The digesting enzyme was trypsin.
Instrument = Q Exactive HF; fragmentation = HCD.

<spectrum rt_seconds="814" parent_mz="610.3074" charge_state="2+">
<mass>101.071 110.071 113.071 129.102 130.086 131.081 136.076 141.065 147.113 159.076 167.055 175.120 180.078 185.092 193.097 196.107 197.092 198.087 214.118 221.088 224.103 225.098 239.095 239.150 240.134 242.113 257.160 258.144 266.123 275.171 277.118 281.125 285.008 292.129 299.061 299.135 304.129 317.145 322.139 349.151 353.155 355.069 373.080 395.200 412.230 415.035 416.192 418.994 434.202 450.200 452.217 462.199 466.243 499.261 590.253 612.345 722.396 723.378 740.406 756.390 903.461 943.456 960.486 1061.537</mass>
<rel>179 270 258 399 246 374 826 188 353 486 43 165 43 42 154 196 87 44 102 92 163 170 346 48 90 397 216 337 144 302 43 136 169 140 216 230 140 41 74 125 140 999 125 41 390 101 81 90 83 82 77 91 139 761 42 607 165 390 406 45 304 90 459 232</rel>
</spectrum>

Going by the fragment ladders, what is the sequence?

Precursor record: m/z 610.3074 | charge 2+ | neutral mass 1218.600 Da.

The y series is read from the C-terminus and starts from water plus a proton (19.018):
y1 147.113: +128.095 = K
y2 275.171: +128.058 = Q
y3 412.230: +137.059 = H
y4 499.261: +87.031 = S
y5 612.345: +113.084 = L/I
y6 740.406: +128.061 = Q
y7 903.461: +163.055 = Y
y8 960.486: +57.025 = G
y9 1061.537: +101.051 = T
End of the y ladder to MH+: 158.07 = a gap, perhaps A + S, or G + T

b series from the N-terminal end, starting value H+ (1.007):
b2 159.076: +158.069 = a gap, perhaps A + S, or G + T
b4 317.145: +158.069 = a gap, perhaps A + S, or G + T

These singly charged ions give only part of the sequence: [gap 158.069]TGYQLSHQK. L = Leu or Ile.

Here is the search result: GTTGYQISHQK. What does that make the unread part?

158.069: GT, 158.069 by calculation
Peptide mass: 1218.599 Da (calculated).

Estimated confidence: confident, 99%
Fragment ions:
147.113 → y1+
275.171 → y2+
412.230 → y3+
499.261 → y4+
612.345 → y5+
740.406 → y6+
903.461 → y7+
960.486 → y8+
1061.537 → y9+
159.076 → b2+
317.145 → b4+
129.102 → y1-H2O+
130.086 → y1-NH3+
257.160 → y2-H2O+
258.144 → y2-NH3+
395.200 → y3-NH3+
722.396 → y6-H2O+
723.378 → y6-NH3+
943.456 → y8-NH3+
141.065 → b2-H2O+
242.113 → b3-H2O+
299.135 → b4-H2O+
462.199 → b5-H2O+
590.253 → b6-H2O+
131.081 → a2+
225.098 → internal SH
266.123 → internal HQ
292.129 → internal YQ
304.129 → internal TGY-H2O
322.139 → internal TGY
349.151 → internal GYQ
353.155 → internal SHQ
450.200 → internal TGYQ
466.243 → internal QISH
101.071 → Imm-Q
110.071 → Imm-H
136.076 → Imm-Y